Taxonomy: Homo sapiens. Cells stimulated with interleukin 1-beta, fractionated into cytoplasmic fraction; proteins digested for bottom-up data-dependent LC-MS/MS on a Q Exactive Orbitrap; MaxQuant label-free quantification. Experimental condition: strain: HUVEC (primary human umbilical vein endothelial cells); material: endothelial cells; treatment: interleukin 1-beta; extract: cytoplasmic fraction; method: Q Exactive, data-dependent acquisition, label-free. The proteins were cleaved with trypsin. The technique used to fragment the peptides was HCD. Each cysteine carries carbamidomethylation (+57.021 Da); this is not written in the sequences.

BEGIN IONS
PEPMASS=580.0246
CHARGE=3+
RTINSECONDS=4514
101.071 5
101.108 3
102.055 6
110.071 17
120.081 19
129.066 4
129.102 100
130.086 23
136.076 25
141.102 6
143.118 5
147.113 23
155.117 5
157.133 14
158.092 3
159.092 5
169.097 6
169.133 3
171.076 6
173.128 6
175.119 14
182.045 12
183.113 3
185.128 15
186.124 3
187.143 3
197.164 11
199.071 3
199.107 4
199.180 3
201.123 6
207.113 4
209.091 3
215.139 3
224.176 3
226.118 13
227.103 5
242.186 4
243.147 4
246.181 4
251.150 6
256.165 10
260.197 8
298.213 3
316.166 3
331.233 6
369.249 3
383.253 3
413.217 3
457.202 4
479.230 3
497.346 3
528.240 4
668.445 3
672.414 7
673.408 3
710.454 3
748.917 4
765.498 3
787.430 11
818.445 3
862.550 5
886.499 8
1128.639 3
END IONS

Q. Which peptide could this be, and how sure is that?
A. KIALALNKVDGANVALK - confident, 99%

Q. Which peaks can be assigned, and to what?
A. 101.11 a1; 129.10 y1-H2O; 130.09 y1-NH3; 147.11 y1; 224.18 b2-H2O; 242.19 b2; 260.20 y2; 331.23 y3; 497.35 b5; 787.43 y8; 886.50 y9; 1128.64 y11

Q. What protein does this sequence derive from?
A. Protein transport protein Sec31A (SEC31A, O94979), residues 503 to 519.

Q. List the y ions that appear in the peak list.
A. y1, y2, y3, y8, y9 and y11.

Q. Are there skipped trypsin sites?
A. 2: after K1 and K8.

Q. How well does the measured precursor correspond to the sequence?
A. The error is +0.4 ppm, given a calculated m/z of 580.0244.